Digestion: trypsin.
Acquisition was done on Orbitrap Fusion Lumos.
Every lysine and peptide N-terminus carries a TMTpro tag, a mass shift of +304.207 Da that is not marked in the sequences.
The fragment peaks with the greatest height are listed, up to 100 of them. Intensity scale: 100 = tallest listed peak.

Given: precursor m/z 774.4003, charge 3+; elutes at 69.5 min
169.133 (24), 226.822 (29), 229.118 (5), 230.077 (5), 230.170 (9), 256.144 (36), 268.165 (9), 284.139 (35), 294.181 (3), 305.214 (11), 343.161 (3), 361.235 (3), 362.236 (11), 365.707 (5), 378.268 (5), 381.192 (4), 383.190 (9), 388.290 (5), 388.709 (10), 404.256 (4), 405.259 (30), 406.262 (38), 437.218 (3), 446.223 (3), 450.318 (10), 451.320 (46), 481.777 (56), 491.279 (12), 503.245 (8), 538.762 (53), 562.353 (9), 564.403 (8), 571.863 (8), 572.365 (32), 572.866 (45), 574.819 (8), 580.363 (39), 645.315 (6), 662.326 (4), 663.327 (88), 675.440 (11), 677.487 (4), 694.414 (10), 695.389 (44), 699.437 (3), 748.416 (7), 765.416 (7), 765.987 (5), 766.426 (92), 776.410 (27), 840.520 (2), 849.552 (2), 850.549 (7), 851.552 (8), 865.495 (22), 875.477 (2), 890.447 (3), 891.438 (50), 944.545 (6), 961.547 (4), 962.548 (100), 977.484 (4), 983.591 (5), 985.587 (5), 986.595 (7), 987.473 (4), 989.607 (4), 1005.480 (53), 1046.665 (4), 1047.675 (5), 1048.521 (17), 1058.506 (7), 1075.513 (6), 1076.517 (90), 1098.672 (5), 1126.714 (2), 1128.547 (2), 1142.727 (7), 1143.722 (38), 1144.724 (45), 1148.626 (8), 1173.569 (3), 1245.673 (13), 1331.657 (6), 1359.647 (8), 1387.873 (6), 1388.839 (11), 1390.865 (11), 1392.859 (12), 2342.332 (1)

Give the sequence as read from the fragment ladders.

Precursor m/z 774.4003 at 3+ works out to 2320.179 Da neutral mass.

Beginning at water plus a proton (19.018), read the y ions from the C-terminus:
y1 451.320: +432.302 = K(+304.21)
y2 580.363: +129.043 = E
y3 695.389: +115.026 = D
y4 766.426: +71.037 = A
y5 865.495: +99.069 = V
y6 962.548: +97.053 = P
y7 1148.626: +186.078 = W
y8 1245.673: +97.047 = P
MH+ minus the last y ion: 1075.51 = a stretch of undetermined residues

b series, N-terminal residue first, counted from a proton (1.007):
b1 362.236: +361.229 = G with the terminal +304.21
b2 491.279: +129.043 = E
b4 663.327: +172.048 = a gap (could be D + G, in either order)
b5 776.410: +113.083 = L/I
b6 891.438: +115.028 = D
b7 1005.480: +114.042 = N
b8 1076.517: +71.037 = A
b9 1173.569: +97.052 = P
b10 1359.647: +186.078 = W

From these steps alone: GE{172.048}LDNAPWPVADEK. I and L are not distinguished.

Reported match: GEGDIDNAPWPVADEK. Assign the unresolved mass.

Gap 172.048 -> GD (172.048)
Whole peptide: calculated 2320.183 Da, measured 2320.179.

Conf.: 99%
Marked peaks:
229.118 DI internal
230.077 DN internal
256.144 PW-CO internal
268.165 PVA internal
284.139 PW internal
305.214 intact tag
343.161 IDN internal
362.236 b1
381.192 PWP internal
383.190 PVAD internal
451.320 y1
481.777 y6^2
491.279 b2
562.353 y2-H2O
574.819 y7^2
580.363 y2
645.315 b4-H2O
663.327 b4
695.389 y3
748.416 y4-H2O
766.426 y4
776.410 b5
865.495 y5
891.438 b6
944.545 y6-H2O
962.548 y6
977.484 a7
987.473 b7-H2O
1005.480 b7
1048.521 a8
1058.506 b8-H2O
1076.517 b8
1148.626 y7
1173.569 b9
1245.673 y8
1331.657 a10
1359.647 b10